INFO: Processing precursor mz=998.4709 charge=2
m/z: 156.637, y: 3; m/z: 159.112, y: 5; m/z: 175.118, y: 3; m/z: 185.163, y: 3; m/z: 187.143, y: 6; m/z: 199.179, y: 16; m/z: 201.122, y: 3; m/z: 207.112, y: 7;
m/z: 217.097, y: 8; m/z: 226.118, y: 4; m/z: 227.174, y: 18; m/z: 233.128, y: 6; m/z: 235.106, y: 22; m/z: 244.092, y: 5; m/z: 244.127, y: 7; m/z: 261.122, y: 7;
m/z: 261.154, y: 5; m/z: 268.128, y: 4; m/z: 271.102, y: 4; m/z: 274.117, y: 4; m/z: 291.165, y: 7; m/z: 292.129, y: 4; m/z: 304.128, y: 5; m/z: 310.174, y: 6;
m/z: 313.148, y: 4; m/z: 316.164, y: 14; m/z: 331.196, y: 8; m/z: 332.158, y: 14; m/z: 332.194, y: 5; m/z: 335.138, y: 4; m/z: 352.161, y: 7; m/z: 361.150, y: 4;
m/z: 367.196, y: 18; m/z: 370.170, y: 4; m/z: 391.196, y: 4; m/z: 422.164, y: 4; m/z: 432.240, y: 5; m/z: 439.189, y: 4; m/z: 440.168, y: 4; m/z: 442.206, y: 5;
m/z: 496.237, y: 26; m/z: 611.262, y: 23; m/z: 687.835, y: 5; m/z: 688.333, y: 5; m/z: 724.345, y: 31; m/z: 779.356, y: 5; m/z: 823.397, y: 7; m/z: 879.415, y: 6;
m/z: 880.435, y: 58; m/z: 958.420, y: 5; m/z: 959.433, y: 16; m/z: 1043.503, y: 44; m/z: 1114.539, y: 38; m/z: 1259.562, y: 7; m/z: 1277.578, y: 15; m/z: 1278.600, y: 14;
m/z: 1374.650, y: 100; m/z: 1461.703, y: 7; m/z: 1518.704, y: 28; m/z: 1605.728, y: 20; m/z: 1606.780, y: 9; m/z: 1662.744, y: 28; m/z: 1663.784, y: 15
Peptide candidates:
* FSVGSGSPYAYGVLDEGYK, 0.99
Elemental formula: C92H130N20O30; Calculated monoisotopic mass: 1994.9262 Da; Mass error: +0.5 ppm; Matched intensity: 70%; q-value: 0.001; Order not fixed by the main ion series: F1-S2, G12-V13, Y18-K19
Labelled peaks: 310.174 (y(2)), 367.196 (y(3)), 496.237 (y(4)), 611.262 (y(5)), 724.345 (y(6)), 880.435 (y(8)), 1043.503 (y(9)), 1114.539 (y(10)), 1277.578 (y(11)), 1374.650 (y(12)), 687.835 (y(12) 2+), 1461.703 (y(13)), 1518.704 (y(14)), 1605.728 (y(15)), 1662.744 (y(16)), 235.106 (b(2)), 391.196 (b(4)), 217.097 (b(2)-H2O), 316.164 (b(3)-H2O), 207.112 (a(2)), 226.118 (internal SVG-H2O), 233.128 (internal PY-CO), 244.127 (internal SVG), 261.122 (internal PY), 292.129 (internal AYG), 332.158 (internal PYA), 688.333 (y(12) 2+ isotope)

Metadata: The proteins underwent trypsin digestion. Measured on Q Exactive.